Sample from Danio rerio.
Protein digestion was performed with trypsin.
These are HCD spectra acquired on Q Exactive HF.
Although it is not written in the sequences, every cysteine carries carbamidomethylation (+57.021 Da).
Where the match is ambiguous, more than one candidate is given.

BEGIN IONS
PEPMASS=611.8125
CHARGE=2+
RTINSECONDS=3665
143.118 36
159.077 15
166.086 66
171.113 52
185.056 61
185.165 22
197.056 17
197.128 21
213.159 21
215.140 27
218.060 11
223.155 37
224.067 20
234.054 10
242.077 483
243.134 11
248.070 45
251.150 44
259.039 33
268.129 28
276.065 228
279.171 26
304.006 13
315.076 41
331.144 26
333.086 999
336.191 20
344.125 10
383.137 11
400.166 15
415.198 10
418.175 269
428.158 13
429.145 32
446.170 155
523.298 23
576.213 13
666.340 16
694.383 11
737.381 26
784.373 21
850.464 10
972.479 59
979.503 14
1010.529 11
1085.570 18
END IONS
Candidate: HLYDFTGTLR - 0.90
Modifications: none
Molecular formula: C56H83N15O16
Calculated mass: 1221.6142 Da
Backbone bonds with an ion: 3 of 9
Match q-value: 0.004
From protein: Phospholipid-transporting ATPase (atp8a2, A0AB32TK55)
Taxon: Danio rerio
Order not fixed by the main ion series: Y3-D4, F5-R10
Ion assignments: 972.48 is y8 | 251.15 is b2 | 223.16 is a2 | 1085.57 is y9 | 694.38 is y6